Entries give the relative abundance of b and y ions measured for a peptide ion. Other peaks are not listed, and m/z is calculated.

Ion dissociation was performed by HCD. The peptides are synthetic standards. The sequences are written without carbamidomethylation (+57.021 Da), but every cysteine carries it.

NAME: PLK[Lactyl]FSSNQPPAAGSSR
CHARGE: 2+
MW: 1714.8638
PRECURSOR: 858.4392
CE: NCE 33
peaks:
175.119 <394> y1
211.144 <172> b2
406.204 <176> y4
411.260 <565> b3
645.331 <160> y7
742.384 <1000> y8
1158.550 <408> y12
1305.618 <192> y13

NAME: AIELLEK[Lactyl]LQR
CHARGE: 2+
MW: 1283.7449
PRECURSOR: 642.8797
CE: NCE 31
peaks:
175.119 <343> y1
185.128 <1000> b2
303.178 <239> y2
314.171 <758> b3
373.214 <26> y5++
416.262 <248> y3
427.255 <258> b4
429.756 <68> y6++
435.253 <2> b7++
540.339 <31> b5
550.819 <10> y8++
616.378 <341> y4
669.382 <10> b6
745.420 <875> y5
858.504 <789> y6
869.498 <34> b7
971.588 <493> y7
982.582 <13> b8
1100.631 <659> y8

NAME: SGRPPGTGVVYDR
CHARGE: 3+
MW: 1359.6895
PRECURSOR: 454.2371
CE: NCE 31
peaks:
145.061 <24> b2
151.085 <16> b3++
175.119 <918> y1
199.611 <6> b4++
227.108 <28> y3++
248.137 <23> b5++
276.642 <86> y4++
290.146 <267> y2
301.162 <147> b3
326.177 <72> y5++
327.172 <74> b7++
355.683 <80> b8++
398.215 <69> b4
405.211 <88> y7++
405.217 <88> b9++
453.209 <773> y3
495.267 <17> b5
530.775 <24> y10++
552.278 <1000> y4
608.825 <9> y11++
637.336 <65> y12++
651.346 <101> y5
653.337 <141> b7
708.367 <142> y6
710.358 <344> b8
809.415 <252> y7
809.426 <252> b9
908.495 <9> b10

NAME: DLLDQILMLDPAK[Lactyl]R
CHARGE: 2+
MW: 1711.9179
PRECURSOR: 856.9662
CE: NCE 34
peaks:
175.119 <117> y1
229.118 <232> b2
342.202 <136> b3
446.272 <15> y3
457.229 <57> b4
543.325 <1000> y4
585.288 <64> b5
658.352 <121> y5
698.372 <60> b6
771.436 <134> y6
799.453 <55> y13++
811.456 <23> b7
902.476 <228> y7
1015.560 <394> y8
1128.645 <116> y9
1256.703 <47> y10
1371.730 <55> y11

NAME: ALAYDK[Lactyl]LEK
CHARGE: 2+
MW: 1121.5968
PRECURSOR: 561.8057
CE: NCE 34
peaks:
147.113 <152> y1
185.128 <567> b2
256.166 <98> b3
276.155 <55> y2
389.239 <118> y3
434.227 <62> y6++
589.356 <176> y4
704.383 <299> y5
867.446 <480> y6
938.483 <1000> y7

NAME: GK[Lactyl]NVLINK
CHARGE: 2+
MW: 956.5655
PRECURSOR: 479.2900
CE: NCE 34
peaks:
147.113 <323> y1
244.166 <67> y4++
258.145 <587> b2
261.156 <1000> y2
372.188 <417> b3
374.240 <491> y3
450.779 <33> y7++
471.256 <155> b4
487.324 <396> y4
584.340 <51> b5
586.392 <210> y5
700.435 <716> y6

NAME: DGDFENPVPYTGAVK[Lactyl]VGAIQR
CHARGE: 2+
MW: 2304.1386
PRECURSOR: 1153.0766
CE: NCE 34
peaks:
173.056 <10> b2
175.119 <57> y1
288.083 <84> b3
303.178 <19> y2
416.262 <17> y3
435.151 <22> b4
487.299 <12> y4
544.320 <86> y5
564.194 <47> b5
643.389 <52> y6
678.237 <38> b6
716.401 <34> y13++
775.289 <34> b7
843.505 <62> y7
874.358 <31> b8
942.573 <35> y8
1013.610 <23> y9
1070.632 <99> y10
1171.679 <80> y11
1334.743 <42> y12
1431.795 <1000> y13
1530.864 <43> y14
1627.917 <197> y15
1741.960 <25> y16

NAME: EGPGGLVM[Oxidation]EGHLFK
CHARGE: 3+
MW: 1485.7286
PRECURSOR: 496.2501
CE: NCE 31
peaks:
147.113 <1000> y1
187.071 <152> b2
204.136 <61> y3++
294.181 <120> y2
439.215 <79> y7++
488.750 <255> y8++
511.251 <20> b6
544.324 <32> y4
545.292 <72> y9++
573.802 <85> y10++
601.346 <134> y5
602.313 <255> y11++
650.840 <55> y12++
670.819 <31> b13++
679.350 <35> y13++
730.388 <118> y6
757.355 <7> b8
877.424 <214> y7
976.492 <47> y8
1203.619 <4> y11

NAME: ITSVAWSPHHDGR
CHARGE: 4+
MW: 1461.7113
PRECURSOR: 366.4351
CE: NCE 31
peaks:
175.119 <696> y1
215.139 <277> b2
232.140 <483> y2
240.117 <8> y6+++
242.617 <140> y4++
269.128 <41> y7+++
302.171 <162> b3
311.146 <1000> y5++
347.167 <179> y3
359.673 <605> y6++
401.239 <79> b4
403.189 <431> y7++
411.200 <10> b11+++
472.277 <518> b5
484.226 <521> y4
496.228 <192> y8++
531.747 <276> y9++
581.281 <104> y10++
621.285 <144> y5
624.797 <9> y11++
658.356 <16> b6
718.338 <250> y6
805.370 <139> y7
991.449 <8> y8
1062.486 <7> y9

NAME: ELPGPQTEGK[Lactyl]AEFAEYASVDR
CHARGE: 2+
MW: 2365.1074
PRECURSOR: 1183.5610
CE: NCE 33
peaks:
175.119 <500> y1
476.246 <215> y4
547.283 <248> y5
710.347 <227> y6
839.389 <213> y7
910.423 <257> b16++
910.427 <257> y8
1057.495 <372> y9
1062.498 <1000> y19++
1186.537 <292> y10
1257.575 <558> y11
1457.691 <189> y12
1514.712 <875> y13
1643.755 <310> y14
1744.802 <365> y15

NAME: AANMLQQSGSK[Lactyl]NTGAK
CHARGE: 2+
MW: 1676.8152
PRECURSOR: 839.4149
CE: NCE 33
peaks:
143.081 <106> b2
147.113 <63> y1
218.150 <57> y2
257.124 <1000> b3
275.171 <143> y3
376.219 <161> y4
388.165 <298> b4
490.262 <235> y5
501.249 <163> b5
629.308 <66> b6
690.378 <135> y6
757.366 <52> b7
777.410 <120> y7
834.432 <467> y8
844.398 <18> b8
921.464 <798> y9
1049.522 <455> y10
1177.581 <500> y11
1188.568 <16> b11
1290.665 <385> y12
1421.705 <76> y13